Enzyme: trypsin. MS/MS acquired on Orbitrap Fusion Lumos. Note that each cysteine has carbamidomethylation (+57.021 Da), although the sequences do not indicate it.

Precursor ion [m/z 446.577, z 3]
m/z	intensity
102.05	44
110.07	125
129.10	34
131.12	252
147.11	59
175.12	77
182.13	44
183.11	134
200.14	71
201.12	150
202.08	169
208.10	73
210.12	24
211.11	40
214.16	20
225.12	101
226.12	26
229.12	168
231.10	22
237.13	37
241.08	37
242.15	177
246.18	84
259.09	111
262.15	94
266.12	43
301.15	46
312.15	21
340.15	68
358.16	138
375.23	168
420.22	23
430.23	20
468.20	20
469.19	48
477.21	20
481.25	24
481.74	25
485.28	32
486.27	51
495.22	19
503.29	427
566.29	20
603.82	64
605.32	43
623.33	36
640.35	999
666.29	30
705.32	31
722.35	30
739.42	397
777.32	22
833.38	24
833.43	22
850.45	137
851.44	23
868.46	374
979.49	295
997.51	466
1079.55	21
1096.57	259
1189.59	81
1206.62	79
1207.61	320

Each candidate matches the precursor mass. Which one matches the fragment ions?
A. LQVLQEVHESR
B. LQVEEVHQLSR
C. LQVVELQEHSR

Final answer: B, LQVEEVHQLSR.

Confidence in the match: 99%
Annotation:
- y5, 640.35
- y8, 997.51
- y4, 503.29
- y6, 739.42
- y7, 868.46
- y10-NH3, 1207.61
- y8-H2O, 979.49
- y9, 1096.57
- b2, 242.15
- internal VE, 229.12
- y3, 375.23
- internal LS, 201.12
- internal VEE, 358.16
- y7-H2O, 850.45
- internal LS-H2O, 183.11
- immonium H, 110.07
- internal EE, 259.09
- b2-NH3, 225.12
- y2, 262.15
- y10-H2O, 1206.62
- y1, 175.12
- internal VEE-H2O, 340.15
- y10-H2O 2+, 603.82
- immonium E, 102.05
- internal HQ, 266.12
- internal VE-H2O, 211.11
- internal VH, 237.13
- internal EE-H2O, 241.08
- y4-H2O, 485.28
- y7-NH3, 851.44
- internal EE-CO, 231.10
- y9-NH3, 1079.55
- a2, 214.16
- internal EEVH, 495.22